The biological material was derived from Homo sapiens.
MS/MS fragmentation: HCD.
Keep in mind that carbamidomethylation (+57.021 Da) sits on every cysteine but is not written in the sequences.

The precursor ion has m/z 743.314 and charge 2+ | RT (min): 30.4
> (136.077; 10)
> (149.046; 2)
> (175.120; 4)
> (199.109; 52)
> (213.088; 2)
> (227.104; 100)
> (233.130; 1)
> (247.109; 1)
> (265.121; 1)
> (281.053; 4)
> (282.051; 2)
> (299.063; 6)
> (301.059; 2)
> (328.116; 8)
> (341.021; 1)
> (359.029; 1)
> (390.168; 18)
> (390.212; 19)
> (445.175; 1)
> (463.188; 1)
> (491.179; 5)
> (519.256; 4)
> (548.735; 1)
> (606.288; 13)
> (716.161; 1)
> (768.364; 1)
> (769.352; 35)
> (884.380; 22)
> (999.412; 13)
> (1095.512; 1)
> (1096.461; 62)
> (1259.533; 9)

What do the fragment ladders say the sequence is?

The precursor sits at m/z 743.314 with charge 2+, so the neutral mass is 1484.613 Da.

In the y series, reading runs from the C-terminus and begins at water plus a proton (19.018):
y1 175.120: +156.102 = R
y ion 390.212: +215.092 = a gap that fits N + T, or Q + S (order open)
y ion 519.256: +129.044 = perhaps E
y ion 606.288: +87.032 = S
y ion 769.352: +163.064 = Y
y ion 884.380: +115.028 = D
y ion 999.412: +115.032 = D
y ion 1096.461: +97.049 = P
y ion 1259.533: +163.072 = Y
Gap between the last y ion and the whole peptide (MH+): 226.09 = a gap that fits E + P (order open)

b series, N-terminal residue first, counted from a proton (1.007):
b2 227.104: +226.097 = a gap that fits E + P (order open)
b3 390.168: +163.064 = Y

Putting the steps together: <gap 226.097>YPDDYS<gap 129.044><gap 215.092>R. This is not a full sequence.

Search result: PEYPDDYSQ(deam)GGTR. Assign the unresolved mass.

226.097: PE, 226.095 by calculation
129.044: Q(deam), 129.043 by calculation
215.092: GGT, 215.091 by calculation
Calculated mass 1484.606 Da; observed 1484.613 Da.

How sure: 99%
Peak identities: 227.104 b2, 1096.461 y10, 199.109 a2, 769.352 y7, 884.380 y8, 390.212 y4, 390.168 b3, 606.288 y6, 999.412 y9, 136.077 Y immonium, 1259.533 y11, 328.116 int. PDD, 491.179 int. YPDD, 175.120 y1, 519.256 y5, 213.088 int. PD, 548.735 y10(2+)